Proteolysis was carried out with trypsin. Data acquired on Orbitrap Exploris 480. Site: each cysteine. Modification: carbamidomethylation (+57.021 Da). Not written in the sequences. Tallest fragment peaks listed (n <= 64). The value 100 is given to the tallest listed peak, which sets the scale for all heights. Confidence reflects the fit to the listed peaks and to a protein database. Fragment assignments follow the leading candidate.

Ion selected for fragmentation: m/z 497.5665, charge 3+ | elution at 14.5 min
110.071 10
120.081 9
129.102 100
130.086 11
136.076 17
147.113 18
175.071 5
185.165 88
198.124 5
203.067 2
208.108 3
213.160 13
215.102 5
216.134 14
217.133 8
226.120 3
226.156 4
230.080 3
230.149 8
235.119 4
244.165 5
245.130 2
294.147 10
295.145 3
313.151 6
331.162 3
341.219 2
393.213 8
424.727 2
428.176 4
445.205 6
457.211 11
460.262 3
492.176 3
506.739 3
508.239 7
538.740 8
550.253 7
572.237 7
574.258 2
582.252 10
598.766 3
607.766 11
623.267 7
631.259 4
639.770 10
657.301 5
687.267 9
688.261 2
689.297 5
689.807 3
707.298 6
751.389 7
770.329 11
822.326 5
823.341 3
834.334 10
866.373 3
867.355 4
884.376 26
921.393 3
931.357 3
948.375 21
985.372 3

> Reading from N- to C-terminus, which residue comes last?
Lysine, written K.

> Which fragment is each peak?
120.081 is immonium F; 129.102 is y1-H2O+; 130.086 is y1-NH3+; 136.076 is immonium Y; 147.113 is y1+; 175.071 is internal DS-CO; 185.165 is a2+; 198.124 is internal SK-H2O; 203.067 is internal DS; 213.160 is b2+; 215.102 is internal VD; 216.134 is internal SK; 230.149 is y2-CH4SO+; 294.147 is y2+; 313.151 is internal DSK-H2O; 331.162 is internal DSK; 393.213 is y3-CH4SO+; 445.205 is internal DSKN; 457.211 is y3+; 506.739 is y8-CH4SO++; 508.239 is y4-CH4SO+; 538.740 is y8++; 550.253 is y9-CH4SO++; 572.237 is y4+; 582.252 is y9++; 607.766 is y10-CH4SO++; 623.267 is y5-CH4SO+; 631.259 is y10-NH3++; 639.770 is y10++; 657.301 is y11-CH4SO++; 687.267 is y5+; 689.297 is y11++; 770.329 is y6-CH4SO+; 834.334 is y6+; 884.376 is y7-CH4SO+; 931.357 is y7-NH3+; 948.375 is y7+

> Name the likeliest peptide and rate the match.
1) LVDSKNFDDYM[Oxidation]K: 99%

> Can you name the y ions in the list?
y1, y2, y3, y4, y5, y6, y7, y8, y9, y10 and y11.

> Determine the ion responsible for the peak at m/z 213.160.
mz=213.160; ion=b2+; description=the first 2 residues (LV), charge 1+